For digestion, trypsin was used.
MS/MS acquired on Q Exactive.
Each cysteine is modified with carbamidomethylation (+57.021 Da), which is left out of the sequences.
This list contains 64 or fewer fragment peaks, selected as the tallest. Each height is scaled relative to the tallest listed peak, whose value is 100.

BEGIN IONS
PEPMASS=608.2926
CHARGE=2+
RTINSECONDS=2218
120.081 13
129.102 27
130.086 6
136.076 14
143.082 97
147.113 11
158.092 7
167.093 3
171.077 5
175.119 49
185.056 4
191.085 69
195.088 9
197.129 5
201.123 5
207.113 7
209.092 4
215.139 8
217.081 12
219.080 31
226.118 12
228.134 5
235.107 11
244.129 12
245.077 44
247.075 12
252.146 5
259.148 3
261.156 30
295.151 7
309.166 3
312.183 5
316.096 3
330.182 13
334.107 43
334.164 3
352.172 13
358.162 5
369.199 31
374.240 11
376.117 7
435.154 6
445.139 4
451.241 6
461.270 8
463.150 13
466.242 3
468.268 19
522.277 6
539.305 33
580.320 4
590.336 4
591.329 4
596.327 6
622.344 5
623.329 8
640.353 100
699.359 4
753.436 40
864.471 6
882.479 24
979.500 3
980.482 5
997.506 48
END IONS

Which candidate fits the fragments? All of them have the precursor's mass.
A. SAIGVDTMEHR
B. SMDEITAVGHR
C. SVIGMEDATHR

B fits best.

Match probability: 0.99
Peaks accounted for: 158.092 (y1-NH3), 167.093 (GH-CO internal), 175.119 (y1), 191.085 (a2), 195.088 (GH internal), 197.129 (IT-H2O internal), 215.139 (IT internal), 217.081 (DE-CO internal), 219.080 (b2), 228.134 (AVG internal), 245.077 (DE internal), 247.075 (MD internal), 295.151 (y2-NH3), 316.096 (b3-H2O), 334.107 (b3), 352.172 (y3-NH3), 358.162 (DEI internal), 369.199 (y3), 376.117 (MDE internal), 435.154 (a4), 445.139 (b4-H2O), 451.241 (y4-NH3), 463.150 (b4), 468.268 (y4), 522.277 (y5-NH3), 539.305 (y5), 622.344 (y6-H2O), 623.329 (y6-NH3), 640.353 (y6), 753.436 (y7), 864.471 (y8-H2O), 882.479 (y8), 979.500 (y9-H2O), 980.482 (y9-NH3), 997.506 (y9)